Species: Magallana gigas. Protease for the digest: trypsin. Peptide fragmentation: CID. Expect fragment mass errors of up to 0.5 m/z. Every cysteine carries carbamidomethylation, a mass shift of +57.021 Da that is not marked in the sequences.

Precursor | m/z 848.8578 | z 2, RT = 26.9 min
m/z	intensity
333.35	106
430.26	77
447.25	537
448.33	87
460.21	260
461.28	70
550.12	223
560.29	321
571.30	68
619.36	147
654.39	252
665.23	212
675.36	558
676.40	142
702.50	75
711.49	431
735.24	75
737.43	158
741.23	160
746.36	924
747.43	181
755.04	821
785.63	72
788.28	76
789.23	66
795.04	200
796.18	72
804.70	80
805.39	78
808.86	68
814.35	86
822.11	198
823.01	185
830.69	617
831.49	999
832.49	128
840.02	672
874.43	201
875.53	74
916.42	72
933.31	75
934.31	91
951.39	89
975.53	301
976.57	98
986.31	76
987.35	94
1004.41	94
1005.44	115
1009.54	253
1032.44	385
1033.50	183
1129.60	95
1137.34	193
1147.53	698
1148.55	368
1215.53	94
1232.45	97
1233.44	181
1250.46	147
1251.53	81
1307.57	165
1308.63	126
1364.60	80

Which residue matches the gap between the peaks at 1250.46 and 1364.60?
For a gap of 114.14, the match is asparagine (N), with residue mass 114.04.

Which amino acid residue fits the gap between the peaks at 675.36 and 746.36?
Peak-to-peak difference 71.00; matches alanine (A), residue mass 71.04.

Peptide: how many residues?
It contains 16 residues.

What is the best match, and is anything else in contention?
STSNCNGTEADINADK (confidence 99%)

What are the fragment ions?
- y7, 746.36
- y14^2, 755.04
- y11, 1147.53
- precursor-H2O^2, 840.02
- y6, 675.36
- y4, 447.25
- y13^2, 711.49
- y11 M+1, 1148.55
- y5, 560.29
- y12^2, 654.39
- b5, 550.12
- b11, 1137.34
- y10, 1033.50
- y7 M+1, 747.43
- b12-NH3, 1233.44
- y12, 1307.57
- b12, 1250.46
- y6 M+1, 676.40
- y12 M+1, 1308.63
- b10-NH3, 1005.44
- b12-H2O, 1232.45
- b10-H2O, 1004.41
- b9-NH3, 934.31
- b9, 951.39
- y4 M+1, 448.33
- b12 M+1, 1251.53
- b13, 1364.60
- y4-NH3, 430.26
- y13-H2O^2, 702.50
- b9-H2O, 933.31

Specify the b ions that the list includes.
b5, b9, b11, b12 and b13.